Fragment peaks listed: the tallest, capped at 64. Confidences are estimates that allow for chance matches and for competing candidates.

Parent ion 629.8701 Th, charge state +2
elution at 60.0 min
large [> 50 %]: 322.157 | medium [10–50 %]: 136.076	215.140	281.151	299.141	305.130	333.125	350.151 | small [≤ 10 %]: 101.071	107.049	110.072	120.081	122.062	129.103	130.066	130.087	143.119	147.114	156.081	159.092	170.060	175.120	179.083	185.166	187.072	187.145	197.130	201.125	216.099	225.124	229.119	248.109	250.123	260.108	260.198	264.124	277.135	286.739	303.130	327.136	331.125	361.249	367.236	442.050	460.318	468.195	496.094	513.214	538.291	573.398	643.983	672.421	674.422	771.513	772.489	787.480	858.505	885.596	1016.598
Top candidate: EITNDLLVTLK (prob. 90%)
PTMs: none; Formula: C56H99N13O19; Precursor error: +6.1 ppm; Explained intensity: 10%; Backbone bonds with an ion: 6 of 10; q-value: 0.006; Protein: Protein PET111, mitochondrial (PET111, P08468); Order not shown by the fragments: E1-I2, T3-L6
Peak assignments: 147.11 is y1, 260.20 is y2, 361.25 is y3, 460.32 is y4, 573.40 is y5, 1016.60 is y9, 129.10 is y1-18, 130.09 is y1-17, 225.12 is b2-18, 215.14 is a2

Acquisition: The sample material stems from Saccharomyces cerevisiae. The sample: material: mitochondria; genotype: wild type; method: Orbitrap Exploris 480, DDA positive mode. The peptides result from digestion with trypsin. The peptide ions were fragmented by HCD.